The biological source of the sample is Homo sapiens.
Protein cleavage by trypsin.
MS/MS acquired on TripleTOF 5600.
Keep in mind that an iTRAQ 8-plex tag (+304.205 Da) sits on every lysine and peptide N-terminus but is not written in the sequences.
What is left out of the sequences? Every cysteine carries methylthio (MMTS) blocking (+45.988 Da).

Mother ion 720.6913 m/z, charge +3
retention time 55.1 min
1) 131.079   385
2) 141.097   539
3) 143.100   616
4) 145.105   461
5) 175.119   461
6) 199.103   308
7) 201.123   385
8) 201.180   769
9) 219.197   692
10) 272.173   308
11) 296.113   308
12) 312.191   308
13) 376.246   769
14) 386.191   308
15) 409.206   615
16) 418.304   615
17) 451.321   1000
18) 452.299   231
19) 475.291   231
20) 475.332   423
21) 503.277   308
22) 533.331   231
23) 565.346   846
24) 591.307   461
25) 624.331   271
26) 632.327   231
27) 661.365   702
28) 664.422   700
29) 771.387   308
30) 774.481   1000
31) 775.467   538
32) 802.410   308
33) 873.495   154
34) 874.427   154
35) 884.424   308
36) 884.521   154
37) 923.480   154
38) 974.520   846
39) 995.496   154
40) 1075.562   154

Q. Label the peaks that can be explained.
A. 175.12 is y1+; 503.28 is y4+; 632.33 is y5+; 802.41 is y7+; 974.52 is y9+; 1075.56 is y10+; 376.25 is b1+; 884.42 is b5+

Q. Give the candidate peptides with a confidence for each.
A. AVCM[+15.9949]LSNTTAVAEAWAR
Reliability: very high, 99%
Competing matches: none